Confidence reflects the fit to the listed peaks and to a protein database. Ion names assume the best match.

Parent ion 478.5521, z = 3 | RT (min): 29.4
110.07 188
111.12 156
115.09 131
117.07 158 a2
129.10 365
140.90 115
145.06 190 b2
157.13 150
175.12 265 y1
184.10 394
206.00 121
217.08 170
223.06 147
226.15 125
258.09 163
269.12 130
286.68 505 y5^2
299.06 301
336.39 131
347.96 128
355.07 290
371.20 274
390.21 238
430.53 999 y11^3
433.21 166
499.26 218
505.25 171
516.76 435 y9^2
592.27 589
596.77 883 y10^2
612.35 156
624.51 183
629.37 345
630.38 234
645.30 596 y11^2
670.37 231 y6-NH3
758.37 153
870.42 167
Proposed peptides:
1) GSPC[Carbamidomethyl]SEEDGALRR [0.90]
Modifications: carbamidomethylation on C4; Monoisotopic mass: 1432.6365 Da; Precursor mass error: -1.4 ppm; Explained intensity: 41%; Protein match: Fanconi anemia group I protein homolog (Fanci, Q8K368); Location: 53-65; Neutral mass: 1432.634 Da

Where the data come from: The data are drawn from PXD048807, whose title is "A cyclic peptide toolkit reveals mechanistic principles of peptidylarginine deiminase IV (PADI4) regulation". In terms of species, the sample is from Mus musculus. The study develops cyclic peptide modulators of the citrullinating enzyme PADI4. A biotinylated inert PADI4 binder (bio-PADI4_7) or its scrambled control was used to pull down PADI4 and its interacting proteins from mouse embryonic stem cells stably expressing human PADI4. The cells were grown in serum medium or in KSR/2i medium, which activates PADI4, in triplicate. Conditions of this sample: strain: E14 mouse embryonic stem cells; material: cell lysate; genotype: stable expression of human PADI4; extract: cyclic peptide pull-down. Enzymatic digestion was performed using trypsin. Setup: Q Exactive, HCD.